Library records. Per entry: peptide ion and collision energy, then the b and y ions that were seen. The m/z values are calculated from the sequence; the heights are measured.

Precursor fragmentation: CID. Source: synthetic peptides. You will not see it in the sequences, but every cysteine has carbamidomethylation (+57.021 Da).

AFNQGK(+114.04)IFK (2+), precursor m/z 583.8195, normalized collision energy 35
mz[474.767]=100.00 = y7++
mz[706.425]=70.02 = y5+
mz[948.526]=42.99 = y7+
mz[294.181]=36.01 = y2+
mz[518.236]=34.01 = b5+
mz[1020.526]=31.01 = b8+
mz[407.265]=29.00 = y3+
mz[834.483]=27.00 = y6+
mz[548.301]=26.00 = y8++
mz[873.458]=23.00 = b7+
mz[760.374]=18.99 = b6+
mz[649.403]=14.00 = y4+
mz[461.214]=13.00 = b4+
mz[219.113]=11.00 = b2+
mz[417.745]=7.00 = y6++
mz[333.156]=6.00 = b3+
mz[510.767]=3.00 = b8++

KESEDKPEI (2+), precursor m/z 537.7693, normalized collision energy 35
mz[817.394]=100.00 = y7+
mz[946.436]=89.11 = y8+
mz[472.222]=81.84 = b8++
mz[717.341]=79.98 = b6+
mz[358.197]=65.48 = y3+
mz[589.246]=49.10 = b5+
mz[486.292]=39.99 = y4+
mz[601.319]=27.27 = y5+
mz[474.219]=14.55 = b4+
mz[258.145]=12.73 = b2+
mz[359.174]=10.91 = b6++
mz[243.650]=7.28 = y4++
mz[730.362]=7.28 = y6+
mz[407.701]=5.45 = b7++
mz[473.722]=5.45 = y8++
mz[345.177]=3.64 = b3+
mz[814.394]=3.64 = b7+
mz[943.437]=3.64 = b8+

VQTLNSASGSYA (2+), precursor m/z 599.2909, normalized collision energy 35
mz[945.464]=100.00 = b10+
mz[555.241]=42.46 = y6+
mz[253.118]=34.25 = y2+
mz[442.266]=10.96 = b4+
mz[397.172]=4.11 = y4+
mz[556.309]=4.11 = b5+
mz[329.182]=2.74 = b3+
mz[484.204]=2.74 = y5+
mz[869.400]=2.74 = y9+
mz[1108.527]=1.37 = b11+

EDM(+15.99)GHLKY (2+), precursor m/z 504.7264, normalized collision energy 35
mz[382.692]=100.00 = y6++
mz[423.260]=85.69 = y3+
mz[310.176]=71.44 = y2+
mz[414.189]=71.44 = b7++
mz[182.081]=57.13 = y1+
mz[699.277]=57.13 = b6+
mz[827.372]=42.85 = b7+
mz[440.205]=28.56 = y7++
mz[764.376]=28.56 = y6+
mz[586.193]=14.28 = b5+
mz[617.341]=14.28 = y5+

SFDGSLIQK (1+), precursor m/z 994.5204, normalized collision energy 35
mz[645.393]=100.00 = y6+
mz[388.255]=22.00 = y3+
mz[760.420]=20.00 = y7+
mz[720.356]=18.01 = b7+
mz[607.272]=17.00 = b6+
mz[848.415]=12.00 = b8+
mz[501.340]=10.00 = y4+
mz[588.372]=10.00 = y5+
mz[350.135]=2.00 = b3+
mz[494.188]=2.00 = b5+
mz[907.488]=2.00 = y8+
mz[407.156]=1.00 = b4+

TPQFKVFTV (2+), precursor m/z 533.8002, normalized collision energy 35
mz[475.261]=100.00 = b8++
mz[483.276]=87.35 = y8++
mz[474.235]=56.98 = b4+
mz[434.750]=45.58 = y7++
mz[740.434]=45.58 = y6+
mz[848.466]=44.31 = b7+
mz[219.134]=37.96 = y2+
mz[868.493]=37.96 = y7+
mz[949.514]=25.32 = b8+
mz[593.366]=24.05 = y5+
mz[701.398]=21.52 = b6+
mz[199.108]=16.46 = b2+
mz[424.737]=12.66 = b7++
mz[602.330]=12.66 = b5+
mz[465.271]=8.86 = y4+
mz[366.202]=7.59 = y3+
mz[370.721]=5.06 = y6++
mz[301.668]=3.80 = b5++
mz[327.166]=3.80 = b3+
mz[351.203]=2.53 = b6++
mz[965.545]=1.27 = y8+

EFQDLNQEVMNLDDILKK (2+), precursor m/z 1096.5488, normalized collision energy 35
mz[616.403]=100.00 = y5+
mz[1461.668]=55.30 = b12+
mz[836.951]=51.05 = y14++
mz[958.557]=48.92 = y8+
mz[731.430]=46.79 = y6+
mz[1023.496]=44.67 = b17++
mz[894.464]=40.41 = y15++
mz[780.409]=38.28 = y13++
mz[844.514]=36.16 = y7+
mz[1576.695]=36.16 = b13+
mz[501.376]=34.03 = y4+
mz[1004.432]=31.90 = b8+
mz[388.292]=29.78 = y3+
mz[1032.027]=25.52 = y17++
mz[1445.767]=23.40 = y12+
mz[1559.810]=23.40 = y13+
mz[723.387]=19.14 = y12++
mz[1188.666]=14.89 = y10+
mz[1672.894]=14.89 = y14+
mz[1804.806]=12.76 = b15+
mz[747.331]=10.63 = b6+
mz[1691.722]=10.63 = b14+
mz[520.204]=8.51 = b4+
mz[875.389]=8.51 = b7+
mz[1089.597]=8.51 = y9+
mz[594.836]=6.38 = y10++
mz[659.358]=6.38 = y11++
mz[1917.890]=6.38 = b16+
mz[633.288]=4.25 = b5+
mz[1234.541]=4.25 = b10+
mz[1317.708]=4.25 = y11+
mz[1787.921]=4.25 = y15+
mz[405.177]=2.13 = b3+
mz[1348.584]=2.13 = b11+

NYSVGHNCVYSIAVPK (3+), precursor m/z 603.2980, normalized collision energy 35
mz[765.890]=100.00 = y14++
mz[777.451]=28.00 = y7+
mz[575.800]=13.00 = y10++
mz[672.840]=13.00 = y12++
mz[722.374]=13.00 = y13++
mz[516.222]=12.00 = b9++
mz[782.864]=12.00 = b14++
mz[278.114]=9.00 = b2+
mz[614.387]=9.00 = y6+
mz[733.330]=9.00 = b13++
mz[527.355]=8.00 = y5+
mz[244.166]=5.00 = y2+
mz[343.234]=4.00 = y3+
mz[389.229]=4.00 = y7++
mz[466.688]=4.00 = b8++
mz[414.271]=3.00 = y4+
mz[597.753]=3.00 = b10++
mz[697.812]=3.00 = b12++
mz[831.391]=3.00 = b15++
mz[847.422]=3.00 = y15++
mz[876.519]=3.00 = y8+
mz[1031.436]=3.00 = b9+
mz[365.146]=2.00 = b3+
mz[464.214]=2.00 = b4+
mz[518.778]=2.00 = y9++
mz[641.269]=2.00 = b11++
mz[772.337]=2.00 = b7+
mz[438.763]=1.00 = y8++
mz[658.294]=1.00 = b6+
mz[932.368]=1.00 = b8+

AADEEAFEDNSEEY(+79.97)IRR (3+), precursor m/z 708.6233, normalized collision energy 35
mz[991.394]=100.00 = y15++
mz[804.838]=81.01 = y12++
mz[769.320]=73.00 = y11++
mz[869.359]=49.00 = y13++
mz[695.785]=31.01 = y10++
mz[933.881]=24.00 = y14++
mz[631.264]=14.00 = y9++
mz[587.231]=13.00 = b6+
mz[687.334]=13.00 = y4+
mz[516.194]=9.00 = b5+
mz[573.751]=8.00 = y8++
mz[1026.913]=7.00 = y16++
mz[258.108]=5.00 = b3+
mz[387.151]=4.00 = b4+
mz[734.299]=4.00 = b7+
mz[516.729]=3.00 = y7++
mz[863.342]=3.00 = b8+
mz[1146.494]=3.00 = y8+
mz[473.213]=2.00 = y6++
mz[945.419]=2.00 = y6+
mz[975.375]=2.00 = b16++
mz[978.369]=2.00 = b9+
mz[1032.451]=2.00 = y7+
mz[408.692]=1.00 = y5++
mz[444.304]=1.00 = y3+
mz[816.376]=1.00 = y5+

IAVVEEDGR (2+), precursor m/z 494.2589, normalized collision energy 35
mz[704.321]=100.00 = y6+
mz[605.253]=87.01 = y5+
mz[803.389]=87.01 = y7+
mz[402.198]=41.99 = y7++
mz[284.197]=37.01 = b3+
mz[185.128]=35.01 = b2+
mz[476.210]=27.00 = y4+
mz[383.265]=21.00 = b4+
mz[874.427]=11.00 = y8+
mz[756.377]=9.00 = b7+
mz[232.140]=8.00 = y2+
mz[512.308]=8.00 = b5+
mz[347.167]=7.00 = y3+
mz[641.350]=4.00 = b6+
mz[437.717]=2.00 = y8++
mz[352.664]=1.00 = y6++